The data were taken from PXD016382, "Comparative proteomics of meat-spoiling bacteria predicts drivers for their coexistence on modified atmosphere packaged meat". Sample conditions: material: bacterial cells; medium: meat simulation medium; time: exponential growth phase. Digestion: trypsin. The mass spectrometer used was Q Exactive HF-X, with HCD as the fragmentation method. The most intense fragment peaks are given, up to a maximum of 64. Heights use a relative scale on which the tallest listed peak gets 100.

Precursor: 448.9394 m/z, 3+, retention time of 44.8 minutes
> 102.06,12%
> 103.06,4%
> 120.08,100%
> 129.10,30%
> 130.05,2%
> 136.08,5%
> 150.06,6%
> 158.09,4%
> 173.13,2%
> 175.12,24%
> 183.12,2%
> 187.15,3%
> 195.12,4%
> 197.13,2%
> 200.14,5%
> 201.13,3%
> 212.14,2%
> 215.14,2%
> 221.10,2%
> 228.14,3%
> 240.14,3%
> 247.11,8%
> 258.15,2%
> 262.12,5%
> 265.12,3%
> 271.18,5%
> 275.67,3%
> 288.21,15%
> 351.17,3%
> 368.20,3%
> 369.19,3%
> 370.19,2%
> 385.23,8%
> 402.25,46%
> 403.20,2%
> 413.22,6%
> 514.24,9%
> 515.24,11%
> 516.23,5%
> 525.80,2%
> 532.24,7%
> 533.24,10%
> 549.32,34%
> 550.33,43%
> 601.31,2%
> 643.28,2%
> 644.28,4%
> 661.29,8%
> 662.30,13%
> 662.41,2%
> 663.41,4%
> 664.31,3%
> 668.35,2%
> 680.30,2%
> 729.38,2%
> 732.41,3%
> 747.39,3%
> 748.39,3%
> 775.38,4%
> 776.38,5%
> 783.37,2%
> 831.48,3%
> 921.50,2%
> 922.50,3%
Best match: LSVTIVDSLNKR
How sure: highly likely
Modified residues: none; Molecular formula: C58H105N17O19; Error: +14.2 ppm; Bond coverage: 4 of 11
What each peak is: {"y1": 175.12, "y6": 732.41, "y7": 831.48, "b2": 201.13, "y1-17": 158.09, "b2-18": 183.12, "a2": 173.13}